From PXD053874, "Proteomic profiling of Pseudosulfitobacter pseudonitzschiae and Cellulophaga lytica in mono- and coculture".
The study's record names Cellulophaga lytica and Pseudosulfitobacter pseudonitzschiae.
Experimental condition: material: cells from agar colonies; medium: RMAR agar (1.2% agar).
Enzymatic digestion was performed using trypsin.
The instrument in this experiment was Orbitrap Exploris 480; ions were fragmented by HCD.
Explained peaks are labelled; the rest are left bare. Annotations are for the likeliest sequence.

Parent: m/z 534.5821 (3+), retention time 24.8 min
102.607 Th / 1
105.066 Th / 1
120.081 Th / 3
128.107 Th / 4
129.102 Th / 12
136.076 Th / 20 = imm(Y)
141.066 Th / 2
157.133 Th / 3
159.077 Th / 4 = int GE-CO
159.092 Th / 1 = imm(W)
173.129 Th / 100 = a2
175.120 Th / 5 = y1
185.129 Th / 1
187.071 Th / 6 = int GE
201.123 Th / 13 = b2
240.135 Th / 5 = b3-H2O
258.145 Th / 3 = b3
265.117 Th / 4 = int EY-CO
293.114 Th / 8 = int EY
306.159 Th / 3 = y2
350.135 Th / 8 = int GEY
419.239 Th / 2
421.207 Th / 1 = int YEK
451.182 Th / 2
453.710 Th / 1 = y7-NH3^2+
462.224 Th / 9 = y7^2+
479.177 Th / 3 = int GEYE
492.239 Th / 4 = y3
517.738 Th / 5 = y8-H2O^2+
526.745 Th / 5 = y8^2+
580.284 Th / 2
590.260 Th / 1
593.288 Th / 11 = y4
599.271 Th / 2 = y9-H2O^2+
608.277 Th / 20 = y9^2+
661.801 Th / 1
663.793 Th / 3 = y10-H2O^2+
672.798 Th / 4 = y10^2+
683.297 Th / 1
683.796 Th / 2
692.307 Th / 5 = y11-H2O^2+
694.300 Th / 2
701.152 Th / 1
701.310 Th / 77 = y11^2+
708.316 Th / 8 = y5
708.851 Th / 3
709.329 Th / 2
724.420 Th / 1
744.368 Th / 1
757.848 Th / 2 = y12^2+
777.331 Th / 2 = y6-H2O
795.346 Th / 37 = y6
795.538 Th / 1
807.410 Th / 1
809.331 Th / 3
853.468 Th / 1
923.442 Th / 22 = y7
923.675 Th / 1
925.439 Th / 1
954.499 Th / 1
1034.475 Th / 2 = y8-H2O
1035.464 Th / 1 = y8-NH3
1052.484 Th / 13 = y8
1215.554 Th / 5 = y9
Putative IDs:
#1 SIGEYEKSDTWMR (prob. 99%)
Modifications: none
Formula: C69H104N18O24S
Bond coverage: 12 of 12
Protein's organism: Cellulophaga lytica
Precursor neutral mass: 1600.724 Da
Stretches of unproven order: none